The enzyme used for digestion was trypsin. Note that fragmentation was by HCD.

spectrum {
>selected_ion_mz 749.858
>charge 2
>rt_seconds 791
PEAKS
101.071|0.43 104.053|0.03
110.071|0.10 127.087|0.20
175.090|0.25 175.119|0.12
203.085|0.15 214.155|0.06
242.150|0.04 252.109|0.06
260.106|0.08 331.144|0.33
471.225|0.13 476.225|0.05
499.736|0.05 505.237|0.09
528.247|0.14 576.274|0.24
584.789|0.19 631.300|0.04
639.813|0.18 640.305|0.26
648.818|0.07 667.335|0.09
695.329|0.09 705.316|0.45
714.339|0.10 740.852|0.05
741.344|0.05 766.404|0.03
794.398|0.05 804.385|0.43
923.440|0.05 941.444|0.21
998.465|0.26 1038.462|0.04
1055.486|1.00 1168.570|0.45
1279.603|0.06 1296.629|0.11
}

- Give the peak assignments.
  175.119,y1
505.237,y4
576.274,y5
705.316,y6
804.385,y7
941.444,y8
471.225,y8++
998.465,y9
499.736,y9++
1055.486,y10
528.247,y10++
1168.570,y11
584.789,y11++
1296.629,y12
648.818,y12++
714.339,y13++
203.085,b2
331.144,b3
695.329,b7
794.398,b8
923.440,b9
1038.462,y10-NH3
1279.603,y12-NH3
639.813,y12-H2O++
640.305,y12-NH3++
175.090,a2
667.335,a7
766.404,a8
740.852,precursor-H2O++
741.344,precursor-NH3++
214.155,int. QL-CO
242.150,int. QL
252.109,int. GGH
260.106,int. MQ
101.071,imm(Q)
104.053,imm(M)
110.071,imm(H)

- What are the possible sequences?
  1. AMQLGGHVEASNER - 99%